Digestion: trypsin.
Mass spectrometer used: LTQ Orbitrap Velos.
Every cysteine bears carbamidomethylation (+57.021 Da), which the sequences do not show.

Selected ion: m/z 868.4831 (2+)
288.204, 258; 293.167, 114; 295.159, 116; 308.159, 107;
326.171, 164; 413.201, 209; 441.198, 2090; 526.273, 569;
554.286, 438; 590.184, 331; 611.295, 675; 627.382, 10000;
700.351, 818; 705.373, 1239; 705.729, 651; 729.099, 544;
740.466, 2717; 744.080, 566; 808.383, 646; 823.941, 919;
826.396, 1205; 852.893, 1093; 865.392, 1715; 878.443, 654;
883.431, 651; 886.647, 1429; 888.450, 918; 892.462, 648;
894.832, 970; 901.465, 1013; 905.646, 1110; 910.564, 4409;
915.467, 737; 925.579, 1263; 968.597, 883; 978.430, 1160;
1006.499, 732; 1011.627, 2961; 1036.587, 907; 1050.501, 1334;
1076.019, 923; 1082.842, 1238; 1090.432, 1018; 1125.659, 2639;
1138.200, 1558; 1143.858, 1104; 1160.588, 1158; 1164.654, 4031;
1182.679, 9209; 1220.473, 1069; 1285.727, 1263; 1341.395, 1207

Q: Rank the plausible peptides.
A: (pyro)-QTLDLGNTGLIPLEIR
Conf.: firm, 99%

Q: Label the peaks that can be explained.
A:
288.204  y(2)
308.159  b(3)-18
326.171  b(3)
413.201  a(4)
441.198  b(4)
554.286  b(5)
611.295  b(6)
627.382  y(5)
740.466  y(6)
808.383  b(8)-18
826.396  b(8)
865.392  b(9)-18
883.431  b(9)
910.564  y(8)
1011.627  y(9)
1125.659  y(10)
1164.654  y(11)-18
1182.679  y(11)

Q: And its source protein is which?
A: Methanethiol oxidase (LOC112288655, A9RIT9), residues 263 to 278.